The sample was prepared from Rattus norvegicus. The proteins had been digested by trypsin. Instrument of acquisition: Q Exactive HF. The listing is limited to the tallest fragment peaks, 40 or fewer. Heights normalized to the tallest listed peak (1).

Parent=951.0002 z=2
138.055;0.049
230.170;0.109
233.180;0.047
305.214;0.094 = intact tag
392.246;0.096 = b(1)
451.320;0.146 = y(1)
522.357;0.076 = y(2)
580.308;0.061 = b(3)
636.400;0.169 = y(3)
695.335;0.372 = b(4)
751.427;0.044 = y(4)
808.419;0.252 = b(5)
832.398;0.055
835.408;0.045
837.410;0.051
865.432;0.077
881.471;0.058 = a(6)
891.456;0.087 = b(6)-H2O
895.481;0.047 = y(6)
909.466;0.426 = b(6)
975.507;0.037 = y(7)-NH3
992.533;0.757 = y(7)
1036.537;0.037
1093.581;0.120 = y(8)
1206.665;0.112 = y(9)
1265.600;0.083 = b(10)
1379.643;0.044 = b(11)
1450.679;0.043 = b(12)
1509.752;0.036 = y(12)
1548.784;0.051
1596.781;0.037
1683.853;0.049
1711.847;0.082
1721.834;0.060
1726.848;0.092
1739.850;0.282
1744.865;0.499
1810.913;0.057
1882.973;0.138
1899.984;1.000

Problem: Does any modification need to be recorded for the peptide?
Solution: Yes - a TMTpro tag on the N-terminus and a TMTpro tag on K13.

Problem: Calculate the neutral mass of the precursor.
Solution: Using (m/z − 1.00728) × 2, the mass is 1899.986 Da.

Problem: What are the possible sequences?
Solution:
1) (+304.21)-SGMDLTPGSDNAK(+304.21) (prob. 99%)

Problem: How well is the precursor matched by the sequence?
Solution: Using the theoretical m/z of 951.0001, one obtains an error of +0.1 ppm.

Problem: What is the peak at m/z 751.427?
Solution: m/z 751.427 is labelled y(4), which refers to the last 4 residues (DNAK), charge 1+.

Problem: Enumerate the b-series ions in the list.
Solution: b1, b3, b4, b5, b6, b10, b11 and b12.

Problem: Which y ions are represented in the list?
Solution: y1, y2, y3, y4, y6, y7, y8, y9 and y12.